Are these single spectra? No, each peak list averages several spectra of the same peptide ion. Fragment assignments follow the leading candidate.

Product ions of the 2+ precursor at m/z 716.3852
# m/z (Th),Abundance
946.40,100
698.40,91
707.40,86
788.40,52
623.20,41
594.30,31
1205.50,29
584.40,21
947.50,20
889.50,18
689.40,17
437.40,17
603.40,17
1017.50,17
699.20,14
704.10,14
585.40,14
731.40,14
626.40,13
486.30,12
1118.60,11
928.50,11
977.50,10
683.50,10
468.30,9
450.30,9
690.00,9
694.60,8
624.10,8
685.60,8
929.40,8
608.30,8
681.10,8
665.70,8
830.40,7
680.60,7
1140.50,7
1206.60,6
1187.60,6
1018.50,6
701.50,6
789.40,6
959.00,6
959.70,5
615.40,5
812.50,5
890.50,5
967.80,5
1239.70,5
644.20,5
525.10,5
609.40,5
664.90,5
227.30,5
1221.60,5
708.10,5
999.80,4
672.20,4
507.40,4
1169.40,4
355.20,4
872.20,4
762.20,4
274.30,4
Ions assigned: 274.30 -> y2 +VR, 437.40 -> y3 +Y, 584.40 -> y4 +F, 731.40 -> y5 +F, 788.40 -> y6 +G, 889.50 -> y7 +T, 946.40 -> y8 +G, 1017.50 -> y9 +A, 1118.60 -> y10 +T, 1205.50 -> y11 +S, 603.40 -> y11 2+, 227.30 -> b2 +LL, 486.30 -> b5 +STA, 701.50 -> b8 +GTG, 928.50 -> y8-H2O, 1187.60 -> y11-H2O, 594.30 -> y11-H2O 2+, 468.30 -> b5-H2O, 626.40 -> b7-H2O, 830.40 -> b9-H2O, 977.50 -> b10-H2O, 1140.50 -> b11-H2O, 1239.70 -> b12-H2O, 707.40 -> parent-H2O 2+, 789.40 -> y6 iso1, 890.50 -> y7 iso1, 947.50 -> y8 iso1, 1018.50 -> y9 iso1, 1206.60 -> y11 iso1
Best match: LLSTAGTGFFYVR
Posterior probability: 0.99
Could also be: none
Calculated mass: 1430.7558 Da
Explained intensity: 60%
Species: Schizosaccharomyces pombe

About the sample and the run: The sample originates from Schizosaccharomyces pombe. The experiment used CID for fragmentation. Fragment m/z values are accurate only to about 0.5.